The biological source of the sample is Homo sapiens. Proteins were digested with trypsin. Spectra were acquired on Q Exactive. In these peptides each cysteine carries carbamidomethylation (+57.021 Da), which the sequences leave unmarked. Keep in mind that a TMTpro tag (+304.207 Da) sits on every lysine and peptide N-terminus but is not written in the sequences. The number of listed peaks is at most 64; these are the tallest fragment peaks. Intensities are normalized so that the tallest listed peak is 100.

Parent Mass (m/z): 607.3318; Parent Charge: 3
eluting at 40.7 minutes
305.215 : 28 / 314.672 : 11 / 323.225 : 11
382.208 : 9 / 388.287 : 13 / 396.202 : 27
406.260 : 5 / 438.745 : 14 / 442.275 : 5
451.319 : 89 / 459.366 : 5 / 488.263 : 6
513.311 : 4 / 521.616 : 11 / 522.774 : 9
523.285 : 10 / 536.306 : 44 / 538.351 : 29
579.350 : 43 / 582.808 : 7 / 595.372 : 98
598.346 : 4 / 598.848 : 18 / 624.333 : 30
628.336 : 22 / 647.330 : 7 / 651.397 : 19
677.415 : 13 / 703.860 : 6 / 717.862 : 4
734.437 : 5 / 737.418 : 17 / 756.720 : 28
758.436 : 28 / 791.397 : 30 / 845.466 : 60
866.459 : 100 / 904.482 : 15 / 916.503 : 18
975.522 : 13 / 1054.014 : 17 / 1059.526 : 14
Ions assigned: 451.319 = y1 +K; 538.351 = y2 +S; 595.372 = y3 +G; 758.436 = y4 +Y; 845.466 = y5 +S; 916.503 = y6 +A; 442.275 = b1 +H; 513.311 = b2 +A; 628.336 = b3 +D; 314.672 = b3++; 791.397 = b4 +Y; 396.202 = b4++; 904.482 = b5 +I; 975.522 = b6 +A; 488.263 = b6++; 522.774 = b7-H2O++; 305.215 = tag ion
Hits:
* HADYIASYGSK | almost certain, 99%
Mods: only the fixed ones
Elemental formula: C70[13C]14H128N16[15N]4O24
Calculated monoisotopic mass: 1818.9761 Da
Matched intensity: 52%
Bond coverage: 10 of 10
Protein: Geranylgeranyl transferase type-2 subunit beta (RABGGTB, P53611)
Position in protein: 23-33
Species: Homo sapiens
Precursor neutral mass: 1818.974 Da
Residues whose order the peaks leave open: none